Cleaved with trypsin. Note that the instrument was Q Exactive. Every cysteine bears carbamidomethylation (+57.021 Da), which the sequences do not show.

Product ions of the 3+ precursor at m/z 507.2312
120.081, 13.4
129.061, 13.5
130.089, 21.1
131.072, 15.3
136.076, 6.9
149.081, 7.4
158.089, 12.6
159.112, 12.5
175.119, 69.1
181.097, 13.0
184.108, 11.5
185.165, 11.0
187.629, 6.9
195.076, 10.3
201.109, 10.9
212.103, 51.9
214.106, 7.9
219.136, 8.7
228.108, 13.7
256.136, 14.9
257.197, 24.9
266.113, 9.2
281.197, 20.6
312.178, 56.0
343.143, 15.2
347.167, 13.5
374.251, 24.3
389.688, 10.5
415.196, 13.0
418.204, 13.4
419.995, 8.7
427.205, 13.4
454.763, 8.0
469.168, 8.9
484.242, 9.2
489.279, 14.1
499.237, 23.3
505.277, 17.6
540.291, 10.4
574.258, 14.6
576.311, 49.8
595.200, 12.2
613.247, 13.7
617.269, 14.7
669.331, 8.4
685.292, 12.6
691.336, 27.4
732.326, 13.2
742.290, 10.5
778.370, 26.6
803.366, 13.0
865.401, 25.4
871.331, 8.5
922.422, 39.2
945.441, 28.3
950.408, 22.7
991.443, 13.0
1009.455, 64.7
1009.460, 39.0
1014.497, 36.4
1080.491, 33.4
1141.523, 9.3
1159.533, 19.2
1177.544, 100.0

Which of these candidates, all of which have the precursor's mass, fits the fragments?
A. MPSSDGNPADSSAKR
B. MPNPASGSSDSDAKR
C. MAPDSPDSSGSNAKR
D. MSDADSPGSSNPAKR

Answer: B
Count of matched b and y ions: 3 for A, 14 for B, 3 for C and 3 for D.

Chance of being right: 0.99
Peak assignments:
- 175.119: y1
- 374.251: y3
- 187.629: y3++
- 489.279: y4
- 576.311: y5
- 691.336: y6
- 778.370: y7
- 389.688: y7++
- 865.401: y8
- 922.422: y9
- 1009.455: y10
- 1080.491: y11
- 1177.544: y12
- 343.143: b3
- 991.443: y10-H2O
- 1159.533: y12-H2O
- 184.108: int PN-CO
- 212.103: int PN